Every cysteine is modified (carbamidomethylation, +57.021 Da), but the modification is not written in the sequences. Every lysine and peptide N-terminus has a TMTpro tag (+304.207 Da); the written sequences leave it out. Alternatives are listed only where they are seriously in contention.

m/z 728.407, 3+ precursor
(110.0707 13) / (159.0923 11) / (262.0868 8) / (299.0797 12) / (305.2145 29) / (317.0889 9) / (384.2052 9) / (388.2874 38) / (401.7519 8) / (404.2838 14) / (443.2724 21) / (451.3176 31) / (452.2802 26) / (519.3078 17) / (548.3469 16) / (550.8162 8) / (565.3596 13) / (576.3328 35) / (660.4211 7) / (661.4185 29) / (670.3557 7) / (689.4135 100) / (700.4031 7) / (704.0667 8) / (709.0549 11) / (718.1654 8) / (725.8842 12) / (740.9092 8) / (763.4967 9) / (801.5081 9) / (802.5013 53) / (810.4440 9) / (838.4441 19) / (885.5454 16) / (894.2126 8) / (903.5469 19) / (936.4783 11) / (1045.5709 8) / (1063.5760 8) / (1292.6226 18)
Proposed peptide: VDGLLTCCSVLIN[Ammonia-loss]K
Estimated confidence: 30%
Competing matches: anything else, 70%
Precursor neutral mass: 2182.199 Da
Annotated peaks:
  451.3176 y1
  548.3469 y2
  661.4185 y3
  404.2838 b1
  519.3078 b2
  576.3328 b3
  689.4135 b4
  802.5013 b5
  903.5469 b6
  1063.5760 b7
  885.5454 b6-18
  1045.5709 b7-18
  1292.6226 b9-18
  262.0868 int TC
  305.2145 cleaved tag

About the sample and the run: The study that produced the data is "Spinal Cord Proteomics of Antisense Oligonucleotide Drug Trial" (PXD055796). Organism(s): Homo sapiens. Cleaved with trypsin. MS2 spectra: HCD, acquired on Orbitrap Astral.